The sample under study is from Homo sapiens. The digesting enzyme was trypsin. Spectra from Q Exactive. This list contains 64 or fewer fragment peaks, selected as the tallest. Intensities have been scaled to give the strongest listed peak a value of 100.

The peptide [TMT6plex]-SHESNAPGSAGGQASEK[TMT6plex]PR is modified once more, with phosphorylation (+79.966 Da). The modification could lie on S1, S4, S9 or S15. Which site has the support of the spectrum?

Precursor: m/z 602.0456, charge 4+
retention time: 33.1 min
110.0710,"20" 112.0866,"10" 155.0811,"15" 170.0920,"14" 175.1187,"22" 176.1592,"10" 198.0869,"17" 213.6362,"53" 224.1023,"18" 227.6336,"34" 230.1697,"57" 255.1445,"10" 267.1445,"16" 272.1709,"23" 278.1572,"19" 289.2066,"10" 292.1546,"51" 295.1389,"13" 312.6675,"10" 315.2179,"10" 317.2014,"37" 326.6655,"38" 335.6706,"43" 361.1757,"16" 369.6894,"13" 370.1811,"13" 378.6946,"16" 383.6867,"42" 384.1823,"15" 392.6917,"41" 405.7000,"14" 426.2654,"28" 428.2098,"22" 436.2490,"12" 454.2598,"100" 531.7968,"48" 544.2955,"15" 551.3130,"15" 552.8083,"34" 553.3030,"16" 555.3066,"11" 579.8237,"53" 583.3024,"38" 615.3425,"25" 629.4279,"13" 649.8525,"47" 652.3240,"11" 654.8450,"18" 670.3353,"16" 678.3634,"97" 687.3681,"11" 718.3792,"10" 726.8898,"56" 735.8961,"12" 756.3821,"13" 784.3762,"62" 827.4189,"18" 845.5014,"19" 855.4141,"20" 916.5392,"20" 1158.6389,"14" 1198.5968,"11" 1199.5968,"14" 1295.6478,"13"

Fits S9, not S4: b4^2+ at 335.6706, b5^2+ at 392.6917 and b5 at 784.3762. Ion evidence (y9^2+ at 579.8237, y10^2+ at 615.3425 and y6 at 916.5392) fits S9, not S15. b3^2+ at 292.1546, b2 at 454.2598 and b5 at 784.3762 will fit S9 but will not fit S1. The modification lies on S9, hence [TMT6plex]-SHESNAPGS[Phospho]AGGQASEK[TMT6plex]PR.

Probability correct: 99%
Ions assigned: 175.12 is y1, 272.17 is y2, 629.43 is y3, 315.22 is y3^2+, 845.50 is y5, 916.54 is y6, 551.31 is y8^2+, 1158.64 is y9, 579.82 is y9^2+, 615.34 is y10^2+, 317.20 is b1, 454.26 is b2, 227.63 is b2^2+, 583.30 is b3, 292.15 is b3^2+, 670.34 is b4, 335.67 is b4^2+, 784.38 is b5, 392.69 is b5^2+, 855.41 is b6, 428.21 is b6^2+, 255.14 is y2-NH3, 649.85 is y11-H3PO4^2+, 678.36 is y12-H3PO4^2+, 726.89 is y13-H3PO4^2+, 436.25 is b2-H2O, 652.32 is b4-H2O, 326.67 is b4-H2O^2+, 383.69 is b5-H2O^2+, 384.18 is b5-NH3^2+, 289.21 is a1, 426.27 is a2, 555.31 is a3, 756.38 is a5, 827.42 is a6, 155.08 is int PG, 110.07 is imm(H), 112.09 is imm(R-NH3), 230.17 is tag ion